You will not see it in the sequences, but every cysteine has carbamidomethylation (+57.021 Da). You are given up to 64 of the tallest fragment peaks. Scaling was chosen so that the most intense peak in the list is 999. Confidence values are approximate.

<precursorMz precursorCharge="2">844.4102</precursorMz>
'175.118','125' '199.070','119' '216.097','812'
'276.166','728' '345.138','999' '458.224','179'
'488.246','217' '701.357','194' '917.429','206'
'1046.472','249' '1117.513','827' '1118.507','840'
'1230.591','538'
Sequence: SQEILAETDVNPDTR
Confidence in the match: 99%
Molecular formula: C69H114N20O29; Calculated mass: 1686.8061 Da; Precursor error: -0.1 ppm; Share of listed intensity explained: 100%; Measured neutral mass: 1686.806 Da; Residues the ladder does not order: S1-Q2, T8-D9, V10-N11, P12-D13
Peaks accounted for: [(175.118, "y1"), (276.166, "y2"), (488.246, "y4"), (701.357, "y6"), (917.429, "y8"), (1046.472, "y9"), (1117.513, "y10"), (1230.591, "y11"), (216.097, "b2"), (345.138, "b3"), (458.224, "b4"), (199.070, "b2-17"), (1118.507, "y10 iso1")]

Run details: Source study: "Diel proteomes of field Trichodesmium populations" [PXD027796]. Digestion protease: trypsin. Which instrument? Q Exactive HF.